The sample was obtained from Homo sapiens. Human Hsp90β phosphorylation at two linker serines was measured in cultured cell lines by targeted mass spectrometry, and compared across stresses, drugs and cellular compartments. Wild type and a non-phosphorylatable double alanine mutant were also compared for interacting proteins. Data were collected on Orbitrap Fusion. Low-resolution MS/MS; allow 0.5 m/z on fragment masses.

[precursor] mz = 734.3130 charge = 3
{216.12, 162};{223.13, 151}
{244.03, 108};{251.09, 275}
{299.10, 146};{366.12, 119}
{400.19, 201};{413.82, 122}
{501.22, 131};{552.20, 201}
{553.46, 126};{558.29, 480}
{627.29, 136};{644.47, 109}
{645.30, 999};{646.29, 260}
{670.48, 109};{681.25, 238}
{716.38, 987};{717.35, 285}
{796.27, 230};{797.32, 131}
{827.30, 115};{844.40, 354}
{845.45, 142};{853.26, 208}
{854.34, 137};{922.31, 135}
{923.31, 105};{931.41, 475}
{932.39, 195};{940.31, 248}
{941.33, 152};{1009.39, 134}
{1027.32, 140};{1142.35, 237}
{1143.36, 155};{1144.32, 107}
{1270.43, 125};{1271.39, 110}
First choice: HLDGEEDGSSDQSQASGTTGGR(+10), confident
PTMs: a heavy SILAC label on R22
Chemical formula: C77[13C]6H131N25[15N]4O41
Calculated mass: 2199.9140 Da
Mass error: +1.4 ppm
Intensity explained: 88%
Protein's organism: Homo sapiens
Order not shown by the fragments: H1-L2, G4-E5, G20-R22
Peak annotations:
  299.10 y3
  400.19 y4
  501.22 y5
  558.29 y6
  645.30 y7
  716.38 y8
  844.40 y9
  931.41 y10
  251.09 b2
  366.12 b3
  552.20 b5
  681.25 b6
  796.27 b7
  853.26 b8
  940.31 b9
  1027.32 b10
  1142.35 b11
  1270.43 b12
  827.30 y9-NH3
  922.31 b9-H2O
  223.13 a2
  1009.39 b10-H2O or b21++
  646.29 y7 M+1
  717.35 y8 M+1
  797.32 b7 M+1
  845.45 y9 M+1
  854.34 b8 M+1
  932.39 y10 M+1
  941.33 b9 M+1
  1143.36 b11 M+1
  1271.39 b12 M+1